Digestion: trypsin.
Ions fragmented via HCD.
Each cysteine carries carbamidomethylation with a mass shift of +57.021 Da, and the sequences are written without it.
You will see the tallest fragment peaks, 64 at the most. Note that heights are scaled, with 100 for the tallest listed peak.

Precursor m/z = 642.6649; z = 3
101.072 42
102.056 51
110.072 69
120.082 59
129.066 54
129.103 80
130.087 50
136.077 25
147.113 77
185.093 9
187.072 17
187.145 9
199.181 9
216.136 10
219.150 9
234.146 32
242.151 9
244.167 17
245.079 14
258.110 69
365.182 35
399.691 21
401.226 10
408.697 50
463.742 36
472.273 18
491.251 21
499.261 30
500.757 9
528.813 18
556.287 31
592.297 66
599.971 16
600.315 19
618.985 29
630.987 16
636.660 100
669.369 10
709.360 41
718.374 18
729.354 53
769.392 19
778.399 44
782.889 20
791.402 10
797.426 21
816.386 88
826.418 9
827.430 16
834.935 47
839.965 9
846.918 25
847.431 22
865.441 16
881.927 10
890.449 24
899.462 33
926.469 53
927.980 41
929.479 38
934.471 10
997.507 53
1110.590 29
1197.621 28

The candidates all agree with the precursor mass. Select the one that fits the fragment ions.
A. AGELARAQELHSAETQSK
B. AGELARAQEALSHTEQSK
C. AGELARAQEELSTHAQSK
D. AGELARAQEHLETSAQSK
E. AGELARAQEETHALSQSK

Answer: B, AGELARAQEALSHTEQSK. b and y ions with a match: 17 for A, 28 for B, 16 for C, 16 for D and 16 for E.

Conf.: 0.99
Labelled peaks: 147.113 [y(1)]; 234.146 [y(2)]; 491.251 [y(4)]; 592.297 [y(5)]; 729.354 [y(6)]; 365.182 [y(6)++]; 816.386 [y(7)]; 408.697 [y(7)++]; 929.479 [y(8)]; 500.757 [y(9)++]; 778.399 [y(14)++]; 834.935 [y(15)++]; 899.462 [y(16)++]; 927.980 [y(17)++]; 618.985 [y(17)+++]; 129.066 [b(2)]; 258.110 [b(3)]; 669.369 [b(7)]; 797.426 [b(8)]; 926.469 [b(9)]; 463.742 [b(9)++]; 997.507 [b(10)]; 499.261 [b(10)++]; 1110.590 [b(11)]; 1197.621 [b(12)]; 718.374 [b(14)++]; 782.889 [b(15)++]; 846.918 [b(16)++]; 890.449 [b(17)++]; 129.103 [y(1)-H2O]; 130.087 [y(1)-NH3]; 216.136 [y(2)-H2O]; 399.691 [y(7)-H2O++]; 769.392 [y(14)-H2O++]; 826.418 [y(15)-NH3++]; 709.360 [b(14)-H2O++]; 881.927 [b(17)-NH3++]; 101.072 [a(2)]; 636.660 [precursor-H2O+++]; 187.072 [int(GE)]; 102.056 [E immonium]; 110.072 [H immonium]